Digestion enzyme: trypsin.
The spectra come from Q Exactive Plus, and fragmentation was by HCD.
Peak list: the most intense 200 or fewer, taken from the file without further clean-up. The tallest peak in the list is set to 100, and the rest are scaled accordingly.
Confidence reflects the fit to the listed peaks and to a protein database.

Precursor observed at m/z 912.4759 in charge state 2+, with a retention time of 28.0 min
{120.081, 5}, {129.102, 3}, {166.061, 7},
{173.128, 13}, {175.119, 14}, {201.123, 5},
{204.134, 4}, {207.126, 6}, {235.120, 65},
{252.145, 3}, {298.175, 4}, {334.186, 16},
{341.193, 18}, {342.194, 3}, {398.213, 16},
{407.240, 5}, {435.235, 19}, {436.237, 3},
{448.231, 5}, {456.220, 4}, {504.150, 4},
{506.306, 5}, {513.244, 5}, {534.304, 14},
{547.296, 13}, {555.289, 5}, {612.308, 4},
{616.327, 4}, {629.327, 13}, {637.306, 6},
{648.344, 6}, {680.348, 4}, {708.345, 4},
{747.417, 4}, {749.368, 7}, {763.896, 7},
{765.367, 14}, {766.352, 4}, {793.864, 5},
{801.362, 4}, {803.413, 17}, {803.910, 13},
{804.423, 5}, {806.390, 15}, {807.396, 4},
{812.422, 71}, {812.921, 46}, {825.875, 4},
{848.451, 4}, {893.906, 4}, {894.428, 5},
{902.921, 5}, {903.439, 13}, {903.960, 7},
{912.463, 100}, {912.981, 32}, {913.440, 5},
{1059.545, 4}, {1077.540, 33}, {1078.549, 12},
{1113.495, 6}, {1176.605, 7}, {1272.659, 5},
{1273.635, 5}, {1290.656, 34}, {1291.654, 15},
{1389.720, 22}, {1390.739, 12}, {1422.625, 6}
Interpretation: SLPHVNVGTIGH[Carbamidomethyl]VDHGK (confidence 45%); or SLPHVNVGTIGHVDH[Carbamidomethyl]GK (confidence 20%); or SLPHVNVGTIGHVD[Carbamidomethyl]HGK (confidence 10%); or something else (confidence 25%)
These differ only in where the modification sits.
Precursor neutral mass: 1822.937 Da
Fragment matches, assuming the first:
y2: 204.134
y3: 341.193
y4: 456.220
y5: 555.289
y6: 749.368
y7: 806.390
y10: 1077.540
y11: 1176.605
y12: 1290.656
y13: 1389.720
y14^2: 763.896
y15^2: 812.422
b2: 201.123
b3: 298.175
b4: 435.235
b5: 534.304
b6: 648.344
b7: 747.417
y1-H2O: 129.102
y12-NH3: 1273.635
y15-H2O^2: 803.413
a2: 173.128
a4: 407.240
a5: 506.306
parent-NH3^2: 903.960
int. PH-CO: 207.126
int. PH: 235.120
int. PHV: 334.186
int. PHVN: 448.231
int. PHVNV: 547.296
y3 13C: 342.194
b4 13C: 436.237
y15-H2O^2 13C: 803.910
y7 13C: 807.396
y15^2 13C: 812.921
y10 13C: 1078.549
y12 13C: 1291.654